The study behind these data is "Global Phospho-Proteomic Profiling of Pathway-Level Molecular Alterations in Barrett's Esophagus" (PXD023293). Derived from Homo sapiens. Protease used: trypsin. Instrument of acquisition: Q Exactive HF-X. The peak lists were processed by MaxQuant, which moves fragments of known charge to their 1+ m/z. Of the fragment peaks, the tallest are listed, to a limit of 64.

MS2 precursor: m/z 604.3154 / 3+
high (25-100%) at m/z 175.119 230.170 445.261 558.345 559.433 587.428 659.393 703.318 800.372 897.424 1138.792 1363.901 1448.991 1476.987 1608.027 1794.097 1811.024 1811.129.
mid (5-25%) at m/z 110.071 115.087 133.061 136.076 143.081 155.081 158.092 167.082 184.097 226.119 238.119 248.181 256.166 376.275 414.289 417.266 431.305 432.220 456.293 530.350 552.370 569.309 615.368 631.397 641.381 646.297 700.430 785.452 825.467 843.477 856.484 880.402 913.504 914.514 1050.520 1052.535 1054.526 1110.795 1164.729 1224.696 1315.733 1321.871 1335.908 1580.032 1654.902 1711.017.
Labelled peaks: y7 at 800.372 | y8 at 897.424 | intact tag at 230.170 | b5 at 659.393 | b4 at 558.345 | b3 at 445.261 | y1 at 175.119 | y6 at 703.318 | y5 at 646.297 | b5-H2O at 641.381 | b7 at 843.477 | b8 at 914.514 | a4 at 530.350 | a5 at 631.397 | a3 at 417.266 | b7-H2O at 825.467 | y8-NH3 at 880.402 | y1-NH3 at 158.092
Candidates:
1. [+229.1629]-SGALTPSAPPGPEMNR	very high, 99%
PTMs: a TMT 6/10/11-plex tag on the N-terminus; Molecular formula: C74[13C]4H128N21[15N]O25S; Calculated mass: 1809.9246 Da; Backbone bonds with an ion: 9 of 15; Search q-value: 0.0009; Protein: Protein transport protein Sec16A (SEC16A, O15027); Organism: Homo sapiens; Precursor neutral mass: 1809.924 Da; Specificity: one end was not made by the enzyme; Residues whose order the peaks leave open: S1-A3, P6-S7, P12-N15